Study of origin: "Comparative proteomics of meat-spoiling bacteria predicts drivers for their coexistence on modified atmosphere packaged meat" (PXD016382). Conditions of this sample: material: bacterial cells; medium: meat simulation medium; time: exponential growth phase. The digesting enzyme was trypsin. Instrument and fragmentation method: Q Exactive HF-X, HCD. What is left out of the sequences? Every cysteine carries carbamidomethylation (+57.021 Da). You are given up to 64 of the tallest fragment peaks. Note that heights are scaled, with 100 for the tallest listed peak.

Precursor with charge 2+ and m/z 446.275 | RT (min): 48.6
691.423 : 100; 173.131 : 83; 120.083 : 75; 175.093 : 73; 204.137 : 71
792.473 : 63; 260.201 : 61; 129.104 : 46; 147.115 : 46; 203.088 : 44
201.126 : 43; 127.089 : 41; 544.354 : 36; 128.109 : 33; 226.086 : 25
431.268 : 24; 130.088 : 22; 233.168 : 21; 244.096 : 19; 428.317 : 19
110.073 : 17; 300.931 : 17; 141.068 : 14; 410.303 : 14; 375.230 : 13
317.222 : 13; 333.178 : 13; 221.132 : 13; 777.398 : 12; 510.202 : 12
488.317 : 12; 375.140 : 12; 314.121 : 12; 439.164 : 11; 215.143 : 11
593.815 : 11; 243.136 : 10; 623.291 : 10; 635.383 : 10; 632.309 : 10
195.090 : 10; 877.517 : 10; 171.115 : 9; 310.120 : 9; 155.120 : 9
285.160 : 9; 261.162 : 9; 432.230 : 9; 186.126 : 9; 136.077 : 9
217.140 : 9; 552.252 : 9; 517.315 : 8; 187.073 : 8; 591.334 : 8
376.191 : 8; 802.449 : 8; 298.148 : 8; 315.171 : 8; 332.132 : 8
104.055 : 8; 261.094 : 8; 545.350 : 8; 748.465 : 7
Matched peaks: 691.42 is y6 | 173.13 is a2 | 120.08 is imm(F) | 792.47 is y7 | 260.20 is y2 | 129.10 is y1-H2O | 147.12 is y1 | 201.13 is b2 | 544.35 is y5 | 431.27 is y4 | 130.09 is y1-NH3 | 233.17 is FL-CO internal | 317.22 is y3 | 171.12 is GL internal | 285.16 is LNG internal | 261.16 is FL internal | 432.23 is FLNG internal
Assignment: VTFLNGLK (0.99)
Modified residues: none
Formula: C42H70N10O11
Share of listed intensity explained: 48%
Bonds covered: 7 of 7
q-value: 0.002
Source protein: Putative exopolyphosphatase, Ppx (BTBSAS_90033, A0A1D2K261)
Protein positions: 194-201
Protein's organism: Brochothrix thermosphacta